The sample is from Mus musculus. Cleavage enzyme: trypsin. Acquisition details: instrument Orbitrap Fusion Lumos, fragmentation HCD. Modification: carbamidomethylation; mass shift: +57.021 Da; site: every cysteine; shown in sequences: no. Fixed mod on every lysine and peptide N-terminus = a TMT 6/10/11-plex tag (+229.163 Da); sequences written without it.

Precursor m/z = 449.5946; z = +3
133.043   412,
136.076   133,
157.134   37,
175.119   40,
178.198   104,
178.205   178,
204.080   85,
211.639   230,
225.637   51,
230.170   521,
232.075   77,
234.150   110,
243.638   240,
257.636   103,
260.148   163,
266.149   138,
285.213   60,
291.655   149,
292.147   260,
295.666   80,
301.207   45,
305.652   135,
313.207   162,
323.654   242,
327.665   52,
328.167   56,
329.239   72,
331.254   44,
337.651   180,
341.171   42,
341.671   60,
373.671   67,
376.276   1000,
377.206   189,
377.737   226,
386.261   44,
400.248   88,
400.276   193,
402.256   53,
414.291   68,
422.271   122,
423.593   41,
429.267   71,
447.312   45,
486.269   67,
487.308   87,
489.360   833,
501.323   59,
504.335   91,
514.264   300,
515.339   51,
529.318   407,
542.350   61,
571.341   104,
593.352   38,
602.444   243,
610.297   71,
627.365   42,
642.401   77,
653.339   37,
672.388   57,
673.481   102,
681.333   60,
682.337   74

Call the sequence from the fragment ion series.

Precursor (3+) at m/z 449.5946: neutral mass 1345.762 Da.

y series, C-terminal end first, starting from the mass of water plus a proton (19.018):
y1 376.276: +357.258 = K(+229.16)
y2 489.360: +113.084 = L/I
y3 602.444: +113.084 = L/I
y4 673.481: +71.037 = A
From: last y ion; to: whole peptide (MH+); difference: 673.29 = residues not identified by this step

b ladder from the N-terminus, baseline proton = 1.007:
b1 377.206: +376.199 = M(+15.99) with the terminal +229.16
b2 514.264: +137.058 = H

Joining the ladders at b 514.264 and y 673.481: 160.03 = C(+57.02)

The matched peptide is M(+15.99)HCAILK, calculated mass 1345.762 Da. The ladders do not distinguish L from I.

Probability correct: 99%
Ions assigned:
376.276,y1
489.360,y2
230.170,whole tag
133.043,Imm-C(cam)
514.264,b2
602.444,y3
377.206,b1
337.651,b3 2+
257.636,b2 2+
673.481,y4
610.297,b3-CH4SO
486.269,a2
681.333,b4-CH4SO